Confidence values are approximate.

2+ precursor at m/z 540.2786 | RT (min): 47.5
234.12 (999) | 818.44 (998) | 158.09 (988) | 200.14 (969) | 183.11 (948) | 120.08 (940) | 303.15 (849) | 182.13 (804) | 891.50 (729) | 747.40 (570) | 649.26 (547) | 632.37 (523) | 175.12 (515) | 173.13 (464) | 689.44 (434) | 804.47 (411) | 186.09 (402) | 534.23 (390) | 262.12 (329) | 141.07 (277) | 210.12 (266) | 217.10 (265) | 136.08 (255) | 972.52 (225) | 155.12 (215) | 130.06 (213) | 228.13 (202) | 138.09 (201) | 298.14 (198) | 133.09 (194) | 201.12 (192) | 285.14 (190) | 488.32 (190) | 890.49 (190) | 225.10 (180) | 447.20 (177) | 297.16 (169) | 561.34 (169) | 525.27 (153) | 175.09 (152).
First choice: NFADATTLAR (prob. 99%)
Calculated mass: 1078.5407 Da
Error: +1.8 ppm
Share of listed intensity explained: 35%
Bonds covered: 5 of 9
From protein: Trafficking protein particle complex subunit 11 domain-containing protein (PTSG_12906, F2ULN6)
Position in protein: 482-491
Neutral mass: 1078.543 Da
Order not fixed by the main ion series: N1-F2, T6-A9
Peak annotations:
| m/z | ion |
|---|---|
| 120.08 | Imm-F |
| 158.09 | y1-NH3 |
| 175.12 | y1 |
| 234.12 | a2 |
| 262.12 | b2 |
| 561.34 | y5 |
| 632.37 | y6 |
| 747.40 | y7 |
| 818.44 | y8 |

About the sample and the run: Proteolytic enzyme: trypsin.